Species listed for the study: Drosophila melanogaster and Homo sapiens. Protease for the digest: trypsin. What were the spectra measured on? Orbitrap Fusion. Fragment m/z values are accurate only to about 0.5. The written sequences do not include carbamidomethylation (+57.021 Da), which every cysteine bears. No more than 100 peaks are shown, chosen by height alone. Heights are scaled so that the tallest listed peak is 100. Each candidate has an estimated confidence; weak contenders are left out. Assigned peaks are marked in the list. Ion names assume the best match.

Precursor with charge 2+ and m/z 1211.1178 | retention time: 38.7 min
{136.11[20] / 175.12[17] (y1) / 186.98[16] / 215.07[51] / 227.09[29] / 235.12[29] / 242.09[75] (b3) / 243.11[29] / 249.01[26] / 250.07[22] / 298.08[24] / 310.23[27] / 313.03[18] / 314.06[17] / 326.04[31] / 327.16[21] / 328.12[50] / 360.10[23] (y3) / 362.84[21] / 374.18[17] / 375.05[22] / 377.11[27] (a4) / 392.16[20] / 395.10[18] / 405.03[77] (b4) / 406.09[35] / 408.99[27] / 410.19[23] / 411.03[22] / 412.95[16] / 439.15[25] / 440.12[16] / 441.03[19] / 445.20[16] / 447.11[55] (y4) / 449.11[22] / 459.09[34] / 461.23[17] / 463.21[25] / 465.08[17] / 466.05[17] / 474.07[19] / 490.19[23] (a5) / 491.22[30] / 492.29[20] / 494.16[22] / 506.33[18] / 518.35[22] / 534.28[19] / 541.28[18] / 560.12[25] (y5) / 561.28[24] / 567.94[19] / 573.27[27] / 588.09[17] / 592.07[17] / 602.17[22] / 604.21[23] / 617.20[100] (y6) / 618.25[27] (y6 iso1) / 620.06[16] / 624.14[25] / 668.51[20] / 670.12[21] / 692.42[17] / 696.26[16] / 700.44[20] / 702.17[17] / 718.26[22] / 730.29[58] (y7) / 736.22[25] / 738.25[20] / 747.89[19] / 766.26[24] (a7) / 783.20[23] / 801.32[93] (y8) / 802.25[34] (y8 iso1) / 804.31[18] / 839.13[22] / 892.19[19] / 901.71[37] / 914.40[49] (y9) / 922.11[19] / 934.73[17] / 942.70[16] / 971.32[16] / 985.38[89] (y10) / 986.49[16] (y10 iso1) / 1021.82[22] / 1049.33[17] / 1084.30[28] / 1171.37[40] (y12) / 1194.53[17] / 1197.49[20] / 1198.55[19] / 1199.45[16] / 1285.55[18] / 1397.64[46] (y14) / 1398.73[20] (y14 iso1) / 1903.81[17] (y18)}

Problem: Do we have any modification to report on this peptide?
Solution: No.

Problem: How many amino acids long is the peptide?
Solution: Its length is 23 residues.

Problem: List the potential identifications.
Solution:
1. GIAYIEFDDPESVALALGLSGQR: secure

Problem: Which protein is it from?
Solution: Caper, isoform A (Caper, Q9VM49, Drosophila melanogaster), residues 279 to 301.

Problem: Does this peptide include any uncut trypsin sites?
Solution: Zero missed sites.